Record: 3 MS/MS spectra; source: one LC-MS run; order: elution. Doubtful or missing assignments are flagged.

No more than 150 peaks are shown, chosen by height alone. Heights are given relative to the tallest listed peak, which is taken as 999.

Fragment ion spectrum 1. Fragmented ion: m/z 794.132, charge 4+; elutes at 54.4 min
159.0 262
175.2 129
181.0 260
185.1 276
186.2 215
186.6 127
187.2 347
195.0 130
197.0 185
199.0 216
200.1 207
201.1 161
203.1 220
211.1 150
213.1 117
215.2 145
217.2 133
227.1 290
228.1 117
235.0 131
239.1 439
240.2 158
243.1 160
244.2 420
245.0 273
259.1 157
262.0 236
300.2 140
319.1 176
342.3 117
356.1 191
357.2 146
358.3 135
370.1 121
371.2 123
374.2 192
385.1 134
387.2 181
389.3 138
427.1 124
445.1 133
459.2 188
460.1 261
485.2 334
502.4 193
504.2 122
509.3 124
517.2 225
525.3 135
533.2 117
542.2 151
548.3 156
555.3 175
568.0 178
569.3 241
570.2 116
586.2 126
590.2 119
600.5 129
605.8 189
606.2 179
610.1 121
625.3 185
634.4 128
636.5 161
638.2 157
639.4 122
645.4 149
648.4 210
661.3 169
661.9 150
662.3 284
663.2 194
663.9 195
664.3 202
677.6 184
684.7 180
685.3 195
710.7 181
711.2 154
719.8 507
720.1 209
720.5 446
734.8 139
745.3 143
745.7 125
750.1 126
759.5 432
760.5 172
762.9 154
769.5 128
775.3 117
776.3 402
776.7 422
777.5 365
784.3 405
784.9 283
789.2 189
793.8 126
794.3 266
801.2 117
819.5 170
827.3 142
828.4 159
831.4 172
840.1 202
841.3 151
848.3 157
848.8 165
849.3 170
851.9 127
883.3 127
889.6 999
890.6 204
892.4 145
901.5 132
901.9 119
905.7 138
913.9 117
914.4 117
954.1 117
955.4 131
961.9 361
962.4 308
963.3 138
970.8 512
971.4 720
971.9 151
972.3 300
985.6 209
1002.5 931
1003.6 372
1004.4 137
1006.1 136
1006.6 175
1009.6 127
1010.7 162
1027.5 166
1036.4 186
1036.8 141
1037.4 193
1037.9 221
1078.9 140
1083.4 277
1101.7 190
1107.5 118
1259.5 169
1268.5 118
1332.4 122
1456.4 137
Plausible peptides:
  HTMDGPRQDATLDEEEDMVIIYNRVPK picked at isotope +1: very high, 99%
PTMs: none
Calculated mass: 3171.4965 Da
Cleavages seen: 14 of 26
Residues the ladder does not order: H1-T2, M3-D4, P6-A10, E15-D17, Y22-V25, P26-K27
Ions assigned: 889.6 y7 | 1002.5 y8 | 970.8 b17^2 | 719.8 b13^2 | 239.1 b2 | 759.5 y6-NH3 | 244.2 y2 | 784.3 b14^2 | 776.3 y6 | 1003.6 y8+i | 961.9 b17-H2O^2 | 485.2 b4 | 227.1 y2-NH3 | 662.3 b12^2 | 985.6 y8-NH3 | 890.6 y7+i | 1101.7 y9 | 605.8 b11^2 | 555.3 b10^2 | 760.5 y6-NH3+i | 243.1 b4^2 | 542.2 b5

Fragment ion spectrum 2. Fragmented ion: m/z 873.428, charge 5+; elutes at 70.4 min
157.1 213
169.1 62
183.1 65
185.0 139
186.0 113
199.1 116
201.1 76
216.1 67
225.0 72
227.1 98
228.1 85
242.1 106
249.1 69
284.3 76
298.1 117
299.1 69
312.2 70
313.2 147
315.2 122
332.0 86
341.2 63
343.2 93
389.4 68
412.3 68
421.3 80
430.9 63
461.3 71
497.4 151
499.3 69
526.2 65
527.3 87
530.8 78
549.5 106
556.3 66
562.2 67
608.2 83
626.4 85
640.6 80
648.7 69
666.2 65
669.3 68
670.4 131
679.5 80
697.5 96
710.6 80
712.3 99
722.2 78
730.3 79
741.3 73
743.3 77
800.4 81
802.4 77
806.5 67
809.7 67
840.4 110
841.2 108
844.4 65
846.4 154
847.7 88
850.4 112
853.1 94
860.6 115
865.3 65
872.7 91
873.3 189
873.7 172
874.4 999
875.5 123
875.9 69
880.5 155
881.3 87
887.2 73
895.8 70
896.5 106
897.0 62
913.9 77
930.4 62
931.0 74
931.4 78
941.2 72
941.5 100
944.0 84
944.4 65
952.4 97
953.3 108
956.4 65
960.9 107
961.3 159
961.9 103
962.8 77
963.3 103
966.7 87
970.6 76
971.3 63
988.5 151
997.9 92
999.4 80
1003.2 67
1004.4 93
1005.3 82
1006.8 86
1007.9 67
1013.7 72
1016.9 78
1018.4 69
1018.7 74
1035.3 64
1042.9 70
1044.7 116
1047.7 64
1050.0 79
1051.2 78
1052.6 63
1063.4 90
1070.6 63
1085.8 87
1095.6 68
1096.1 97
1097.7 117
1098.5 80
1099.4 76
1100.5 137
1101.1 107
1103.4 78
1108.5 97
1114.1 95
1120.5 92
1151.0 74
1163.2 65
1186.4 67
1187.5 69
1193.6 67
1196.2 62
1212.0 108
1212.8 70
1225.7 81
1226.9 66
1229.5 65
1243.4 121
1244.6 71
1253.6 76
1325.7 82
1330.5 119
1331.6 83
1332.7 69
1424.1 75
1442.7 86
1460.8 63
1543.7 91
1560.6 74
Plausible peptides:
  ALIKAELDNELMEGKVQSGMGLILQGYESGSEEEGEIHEK picked at isotope +2: moderate, 65%
  ALIKAELDN(deam)ELMEGKVQSGMGLILQGYESGSEEEGEIHEK picked at isotope +1: very low, 15%
  ALIKAELDNELMEGKVQSGMGLILQ(deam)GYESGSEEEGEIHEK picked at isotope +1: very low, 5%
The 1 Da shift has two readings: isotope or deamidation.
Ions assigned under the best match: 157.1 a2 | 497.4 b5 | 185.0 b2 | 1243.4 y11 | 1330.5 y12 | 298.1 b3 | 1097.7 b10 | 712.3 y6 | 626.4 b6 | 1331.6 y12+i | 970.6 y8 | 1186.4 y10 | 526.2 y4 | 1070.6 b20-H2O^2 | 1196.2 y22^2

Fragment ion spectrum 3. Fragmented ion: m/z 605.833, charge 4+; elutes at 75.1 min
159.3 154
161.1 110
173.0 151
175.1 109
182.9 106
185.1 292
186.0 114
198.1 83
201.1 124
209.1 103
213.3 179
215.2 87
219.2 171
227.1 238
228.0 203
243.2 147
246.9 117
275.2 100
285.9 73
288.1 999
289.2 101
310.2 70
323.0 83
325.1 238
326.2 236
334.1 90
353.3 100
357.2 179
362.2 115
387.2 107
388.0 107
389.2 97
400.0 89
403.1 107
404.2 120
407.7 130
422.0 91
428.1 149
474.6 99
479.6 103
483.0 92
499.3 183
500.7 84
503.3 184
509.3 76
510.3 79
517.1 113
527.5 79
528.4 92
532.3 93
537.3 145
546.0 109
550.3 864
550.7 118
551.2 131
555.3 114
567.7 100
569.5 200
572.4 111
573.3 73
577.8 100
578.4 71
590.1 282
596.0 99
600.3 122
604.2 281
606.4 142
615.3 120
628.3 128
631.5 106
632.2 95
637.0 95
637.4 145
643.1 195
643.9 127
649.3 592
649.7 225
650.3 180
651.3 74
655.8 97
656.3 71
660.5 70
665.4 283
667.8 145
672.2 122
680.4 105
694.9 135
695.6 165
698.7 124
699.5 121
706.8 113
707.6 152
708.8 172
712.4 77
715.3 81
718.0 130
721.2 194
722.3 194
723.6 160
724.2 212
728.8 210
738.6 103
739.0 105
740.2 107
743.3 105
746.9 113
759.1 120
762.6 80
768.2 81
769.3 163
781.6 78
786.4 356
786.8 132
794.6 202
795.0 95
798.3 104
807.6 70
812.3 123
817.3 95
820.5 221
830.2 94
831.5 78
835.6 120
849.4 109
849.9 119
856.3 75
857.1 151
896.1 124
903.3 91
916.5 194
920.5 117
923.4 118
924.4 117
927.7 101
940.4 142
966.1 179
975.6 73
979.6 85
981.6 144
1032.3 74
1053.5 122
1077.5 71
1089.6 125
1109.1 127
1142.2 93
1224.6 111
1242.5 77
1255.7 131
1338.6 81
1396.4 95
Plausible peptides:
  LKDKSKPDLESSLESLVFDLR picked at isotope +1: very high, 99%
PTMs: none
Calculated mass: 2418.3006 Da
Cleavages seen: 12 of 20
Residues the ladder does not order: L1-K2, K4-S5, K6-E10, S12-E14
Ions assigned: 288.1 y2 | 550.3 y4 | 649.3 y5 | 786.4 b14^2 | 590.1 y10^2 | 357.2 b3 | 1089.6 y19^2 | 572.4 b5 | 175.1 y1 | 849.4 y7 | 403.1 y3 | 577.8 b10^2 | 762.6 y6 | 712.4 b13-H2O^2 | 1032.3 y18^2

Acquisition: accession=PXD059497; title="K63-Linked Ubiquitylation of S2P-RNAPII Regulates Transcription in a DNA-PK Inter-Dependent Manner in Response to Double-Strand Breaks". The sample originates from Homo sapiens. Sample details: strain: U2OS; material: cell lysate immunoprecipitate; treatment: neocarzinostatin; time: 2 h; antibody: control IgG; extract: immunoprecipitation, on-bead digestion. Digestion protease: trypsin. Spectra from Orbitrap Fusion Lumos, fragmentation method HCD. Fragment tolerance: 0.5 m/z.